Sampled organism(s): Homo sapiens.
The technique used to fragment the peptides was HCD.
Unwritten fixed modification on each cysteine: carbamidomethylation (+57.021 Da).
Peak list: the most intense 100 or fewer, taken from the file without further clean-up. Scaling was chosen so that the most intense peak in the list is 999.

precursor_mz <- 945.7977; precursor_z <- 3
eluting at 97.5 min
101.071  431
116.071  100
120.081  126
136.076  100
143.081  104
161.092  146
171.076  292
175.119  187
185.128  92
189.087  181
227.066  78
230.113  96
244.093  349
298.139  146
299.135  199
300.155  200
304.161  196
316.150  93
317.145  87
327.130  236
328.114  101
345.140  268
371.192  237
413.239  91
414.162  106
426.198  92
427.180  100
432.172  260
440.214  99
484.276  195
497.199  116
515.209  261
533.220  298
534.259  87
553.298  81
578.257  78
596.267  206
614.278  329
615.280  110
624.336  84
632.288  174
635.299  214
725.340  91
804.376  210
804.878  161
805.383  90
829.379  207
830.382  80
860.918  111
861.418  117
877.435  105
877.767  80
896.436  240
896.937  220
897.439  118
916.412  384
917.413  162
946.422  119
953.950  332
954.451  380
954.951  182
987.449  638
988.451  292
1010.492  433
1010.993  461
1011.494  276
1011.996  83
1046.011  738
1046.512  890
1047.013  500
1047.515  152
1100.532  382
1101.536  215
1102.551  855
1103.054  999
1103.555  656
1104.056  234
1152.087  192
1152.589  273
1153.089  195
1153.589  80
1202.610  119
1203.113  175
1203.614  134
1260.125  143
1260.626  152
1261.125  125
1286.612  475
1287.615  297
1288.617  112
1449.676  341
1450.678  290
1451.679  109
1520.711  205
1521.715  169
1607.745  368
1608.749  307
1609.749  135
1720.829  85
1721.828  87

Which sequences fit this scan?
STQDTVIALDALSAYWIASHTTEERG
Confidence: secure

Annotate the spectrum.
m/z 1103.054: y20++ 13C
m/z 1046.512: y19++ 13C
m/z 1102.551: y20++
m/z 1046.011: y19++
m/z 1103.555: y20++ 13C2
m/z 987.449: y9
m/z 1047.013: y19++ 13C2
m/z 1286.612: y11
m/z 1010.993: y18++ 13C
m/z 1010.492: y18++
m/z 101.071: imm. Q
m/z 916.412: y8
m/z 1100.532: y10
m/z 954.451: y17++ 13C
m/z 1607.745: y14
m/z 244.093: QD internal
m/z 1449.676: y12
m/z 953.950: y17++
m/z 614.278: b6-H2O
m/z 1608.749: y14 13C
m/z 533.220: b5
m/z 1287.615: y11 13C
m/z 171.076: b2-H2O
m/z 988.451: y9 13C
m/z 1450.678: y12 13C
m/z 1011.494: y18++ 13C2
m/z 1152.589: y21++ 13C
m/z 345.140: TQD internal
m/z 515.209: b5-H2O
m/z 432.172: b4
m/z 896.436: y16++
m/z 371.192: ALDA internal
m/z 327.130: TQD-H2O internal
m/z 1104.056: y20++ 13C3
m/z 896.937: y16++ 13C
m/z 1101.536: y10 13C
m/z 635.299: y11-NH3++
m/z 804.376: y14++
m/z 829.379: y7
m/z 1520.711: y13
m/z 300.155: ALD internal
m/z 299.135: b3-H2O
m/z 1153.089: y21++ 13C2
m/z 1152.087: y21++
m/z 954.951: y17++ 13C2
m/z 189.087: b2
m/z 1203.113: y22++ 13C
m/z 632.288: b6
m/z 1521.715: y13 13C
m/z 917.413: y8 13C
m/z 804.878: y14++ 13C
m/z 1260.626: y23++ 13C
m/z 1047.515: y19++ 13C3
m/z 298.139: DTV-H2O internal
m/z 161.092: a2
m/z 1260.125: y23++
m/z 1609.749: y14 13C2
m/z 1203.614: y22++ 13C2
m/z 1261.125: y23++ 13C2
m/z 1202.610: y22++
m/z 897.439: y16++ 13C2
m/z 861.418: y15++ 13C
m/z 1288.617: y11 13C2
m/z 860.918: y15++
m/z 615.280: b6-H2O 13C
m/z 1451.679: y12 13C2
m/z 414.162: b4-H2O
m/z 136.076: imm. Y
m/z 230.113: TQ internal
m/z 316.150: DTV internal
m/z 185.128: IA internal
m/z 413.239: IALD internal
m/z 725.340: y12++
m/z 805.383: y14++ 13C2
m/z 317.145: b3
m/z 1721.828: y15 13C
m/z 1720.829: y15
m/z 1011.996: y18++ 13C3
m/z 1153.589: y21++ 13C3
m/z 830.382: y7 13C

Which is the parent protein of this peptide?
Complement C4-A (C4A, P0C0L4), residues 1301 to 1326 (other genes whose proteins hold it: 1).

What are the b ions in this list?
b2, b3, b4, b5 and b6.

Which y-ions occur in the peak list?
y7, y8, y9, y10, y11, y12, y13, y14, y15, y16, y17, y18, y19, y20, y21, y22 and y23.